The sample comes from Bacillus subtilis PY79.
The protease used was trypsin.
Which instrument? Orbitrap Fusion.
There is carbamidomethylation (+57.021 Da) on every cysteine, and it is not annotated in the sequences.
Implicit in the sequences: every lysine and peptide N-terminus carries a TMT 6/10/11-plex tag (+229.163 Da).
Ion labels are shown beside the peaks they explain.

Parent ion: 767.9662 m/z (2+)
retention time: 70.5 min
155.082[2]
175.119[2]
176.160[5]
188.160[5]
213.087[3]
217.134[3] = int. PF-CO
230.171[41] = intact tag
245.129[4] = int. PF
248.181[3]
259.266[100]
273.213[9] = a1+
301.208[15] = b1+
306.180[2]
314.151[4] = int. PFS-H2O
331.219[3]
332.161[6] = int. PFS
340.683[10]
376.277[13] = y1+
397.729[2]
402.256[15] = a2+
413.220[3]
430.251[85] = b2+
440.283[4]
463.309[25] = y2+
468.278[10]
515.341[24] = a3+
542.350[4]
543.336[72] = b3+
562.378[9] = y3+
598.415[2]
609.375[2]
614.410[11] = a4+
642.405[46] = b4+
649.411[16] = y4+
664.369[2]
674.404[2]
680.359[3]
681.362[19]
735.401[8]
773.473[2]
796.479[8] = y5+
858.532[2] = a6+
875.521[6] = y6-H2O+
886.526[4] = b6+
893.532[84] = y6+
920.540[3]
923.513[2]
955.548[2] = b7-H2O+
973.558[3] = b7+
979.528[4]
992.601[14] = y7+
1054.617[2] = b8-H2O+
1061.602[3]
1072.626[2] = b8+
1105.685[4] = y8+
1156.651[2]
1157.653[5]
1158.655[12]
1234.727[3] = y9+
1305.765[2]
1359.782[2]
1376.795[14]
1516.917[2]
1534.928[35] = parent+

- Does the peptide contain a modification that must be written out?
  Negative.

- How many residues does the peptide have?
  Length: 10 residues.

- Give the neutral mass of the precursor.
  Neutral mass: 1533.918 Da; formula: (m/z − 1.00728) × 2.

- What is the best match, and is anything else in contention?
  AEIVPFSVSK (confident, 99%)

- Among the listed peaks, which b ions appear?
  b1, b2, b3, b4, b6, b7 and b8.

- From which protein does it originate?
  UDP-N-acetylmuramoylalanine--D-glutamate ligase (murD, Q03522), residues 239 to 248.